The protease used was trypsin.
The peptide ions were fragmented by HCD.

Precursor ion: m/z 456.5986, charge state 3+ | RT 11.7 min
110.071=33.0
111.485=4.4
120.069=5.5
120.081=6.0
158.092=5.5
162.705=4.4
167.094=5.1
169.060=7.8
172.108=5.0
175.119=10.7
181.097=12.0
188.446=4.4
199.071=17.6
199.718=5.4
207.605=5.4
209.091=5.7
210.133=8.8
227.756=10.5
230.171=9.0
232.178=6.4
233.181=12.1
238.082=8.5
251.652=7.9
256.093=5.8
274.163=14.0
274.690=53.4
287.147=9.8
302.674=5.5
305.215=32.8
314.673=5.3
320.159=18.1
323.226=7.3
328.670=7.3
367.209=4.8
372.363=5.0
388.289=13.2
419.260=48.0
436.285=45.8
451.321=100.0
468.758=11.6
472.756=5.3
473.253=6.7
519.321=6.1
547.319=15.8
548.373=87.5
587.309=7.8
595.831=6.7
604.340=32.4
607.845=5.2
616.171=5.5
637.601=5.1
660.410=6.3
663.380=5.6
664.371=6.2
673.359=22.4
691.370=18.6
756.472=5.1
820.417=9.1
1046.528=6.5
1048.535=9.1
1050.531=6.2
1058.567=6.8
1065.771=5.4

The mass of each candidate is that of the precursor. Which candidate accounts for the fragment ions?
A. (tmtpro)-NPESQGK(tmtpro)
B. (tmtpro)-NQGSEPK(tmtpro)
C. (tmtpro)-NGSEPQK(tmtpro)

It is B, (tmtpro)-NQGSEPK(tmtpro). Matched b and y ions per candidate: 2 for A, 8 for B and 2 for C.

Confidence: 99%
What each peak is:
ion	m/z
y1	451.321
y2	548.373
y2++	274.690
b1	419.260
b2	547.319
b3	604.340
b4	691.370
b5	820.417
b3-NH3	587.309
b4-H2O	673.359
a2	519.321
a4	663.380
cleaved tag	305.215